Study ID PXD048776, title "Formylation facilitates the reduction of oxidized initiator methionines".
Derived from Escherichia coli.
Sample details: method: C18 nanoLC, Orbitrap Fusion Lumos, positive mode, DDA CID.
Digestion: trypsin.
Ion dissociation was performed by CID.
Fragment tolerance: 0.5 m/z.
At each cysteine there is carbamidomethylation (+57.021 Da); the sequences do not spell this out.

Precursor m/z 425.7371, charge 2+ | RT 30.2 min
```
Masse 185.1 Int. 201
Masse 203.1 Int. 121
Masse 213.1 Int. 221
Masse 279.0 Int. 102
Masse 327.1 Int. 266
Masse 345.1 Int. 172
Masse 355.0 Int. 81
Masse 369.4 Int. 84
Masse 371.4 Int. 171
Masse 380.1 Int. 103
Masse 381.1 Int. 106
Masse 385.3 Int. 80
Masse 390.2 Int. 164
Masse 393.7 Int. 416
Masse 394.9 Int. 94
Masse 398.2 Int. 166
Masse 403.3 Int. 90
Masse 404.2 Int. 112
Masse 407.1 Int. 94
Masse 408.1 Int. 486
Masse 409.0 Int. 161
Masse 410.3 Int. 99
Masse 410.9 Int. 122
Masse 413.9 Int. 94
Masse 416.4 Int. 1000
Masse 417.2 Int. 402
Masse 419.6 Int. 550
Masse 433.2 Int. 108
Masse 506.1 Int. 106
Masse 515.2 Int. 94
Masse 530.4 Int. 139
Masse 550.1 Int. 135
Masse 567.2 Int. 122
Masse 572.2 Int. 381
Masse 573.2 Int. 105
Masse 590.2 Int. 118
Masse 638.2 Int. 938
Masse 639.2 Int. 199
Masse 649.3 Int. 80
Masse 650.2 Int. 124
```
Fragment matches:
y4: 404.2
y5: 567.2
y6: 638.2
b2: 213.1
a2: 185.1
parent-H2O(2+): 416.4
y6 iso1: 639.2
Proposed peptide: VLAYGEAK (confidence 90%)
PTMs: none; Molecular formula: C39H63N9O12; Share of listed intensity explained: 33%; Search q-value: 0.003; Organism: Escherichia coli; Observed mass: 849.460 Da; Residues the ladder does not order: V1-L2, G5-K8